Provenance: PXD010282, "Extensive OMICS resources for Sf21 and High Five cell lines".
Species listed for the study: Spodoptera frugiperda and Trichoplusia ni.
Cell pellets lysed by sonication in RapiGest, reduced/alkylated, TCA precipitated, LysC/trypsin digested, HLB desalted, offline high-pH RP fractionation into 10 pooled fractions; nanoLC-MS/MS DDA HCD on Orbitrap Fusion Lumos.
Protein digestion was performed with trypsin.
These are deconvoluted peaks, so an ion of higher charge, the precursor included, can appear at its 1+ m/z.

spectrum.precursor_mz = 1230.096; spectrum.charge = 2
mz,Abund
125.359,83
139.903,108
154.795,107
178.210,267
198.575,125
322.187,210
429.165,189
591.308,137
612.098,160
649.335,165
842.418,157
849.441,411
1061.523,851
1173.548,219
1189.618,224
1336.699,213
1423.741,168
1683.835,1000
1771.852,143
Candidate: LPSEDFSPYSFKPDTVTPEFR (prob. 0.90)
Elemental formula: C114H163N25O36; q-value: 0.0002; Precursor neutral mass: 2458.177 Da
Fragment assignments:
  322.187 y2
  649.335 y5
  842.418 y14++
  849.441 y7
  1061.523 y9
  1173.548 y20++
  1189.618 y10
  1336.699 y11
  1683.835 y14